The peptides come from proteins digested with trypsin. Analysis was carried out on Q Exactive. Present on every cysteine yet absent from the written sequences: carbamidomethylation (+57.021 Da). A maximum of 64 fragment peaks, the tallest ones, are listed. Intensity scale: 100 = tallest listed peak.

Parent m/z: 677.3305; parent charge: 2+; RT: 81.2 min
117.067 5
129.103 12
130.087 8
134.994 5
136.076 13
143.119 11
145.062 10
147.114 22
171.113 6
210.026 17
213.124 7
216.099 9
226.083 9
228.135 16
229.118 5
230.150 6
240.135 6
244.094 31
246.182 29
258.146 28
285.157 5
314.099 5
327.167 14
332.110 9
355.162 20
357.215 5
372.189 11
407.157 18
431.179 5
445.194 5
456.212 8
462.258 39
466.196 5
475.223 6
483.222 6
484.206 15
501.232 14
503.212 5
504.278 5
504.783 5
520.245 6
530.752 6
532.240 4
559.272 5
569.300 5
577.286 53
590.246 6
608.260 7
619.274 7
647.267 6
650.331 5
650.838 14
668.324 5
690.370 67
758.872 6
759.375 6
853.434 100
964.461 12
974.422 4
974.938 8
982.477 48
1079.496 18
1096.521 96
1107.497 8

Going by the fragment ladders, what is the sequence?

Precursor (2+) at m/z 677.3305: neutral mass 1352.646 Da.

We read the y series from the C-terminus, starting from water plus a proton (19.018):
y1 147.114: +128.096 = K
y2 246.182: +99.068 = V
y4 462.258: +216.076 = a gap that may be D + T, or E + S (this step gives no order)
y5 577.286: +115.028 = D
y6 690.370: +113.084 = L/I
y7 853.434: +163.064 = Y
y8 982.477: +129.043 = E
y9 1096.521: +114.044 = N
MH+ minus the last y ion: 257.13 = a gap that may be A + W, or E + K, or R + T (this step gives no order)

b ladder as read from the N-terminus, with a proton (1.007) as the base:
b2 145.062: +144.055 = a gap that may be G + S (this step gives no order)
b3 258.146: +113.084 = L/I
b4 372.189: +114.043 = N
b5 501.232: +129.043 = E

From these steps alone: [144.055 Da]LNEYLD[216.076 Da]VK. Mass does not tell L from I, so L stands for either.

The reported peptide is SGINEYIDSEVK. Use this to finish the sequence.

144.055: SG, 144.053 by calculation
216.076: SE, 216.075 by calculation
Total: 1352.646 Da calculated, 1352.646 Da from the precursor.

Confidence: 0.99
What each peak is:
  147.114 y1
  246.182 y2
  462.258 y4
  577.286 y5
  690.370 y6
  853.434 y7
  982.477 y8
  1096.521 y9
  145.062 b2
  258.146 b3
  372.189 b4
  501.232 b5
  129.103 y1-H2O
  130.087 y1-NH3
  357.215 y3-H2O
  559.272 y5-H2O
  964.461 y8-H2O
  1079.496 y9-NH3
  240.135 b3-H2O
  355.162 b4-NH3
  483.222 b5-H2O
  484.206 b5-NH3
  647.267 b6-NH3
  759.375 b7-H2O
  117.067 a2
  230.150 a3
  668.324 prec-H2O²⁺
  143.119 int. GI-CO
  171.113 int. GI
  216.099 int. NE-CO
  226.083 int. NE-H2O
  228.135 int. IN
  229.118 int. ID
  244.094 int. NE
  285.157 int. GIN
  314.099 int. DSE-H2O
  332.110 int. DSE
  407.157 int. NEY
  431.179 int. DSEV
  445.194 int. IDSE
  520.245 int. INEY
  136.076 imm. Y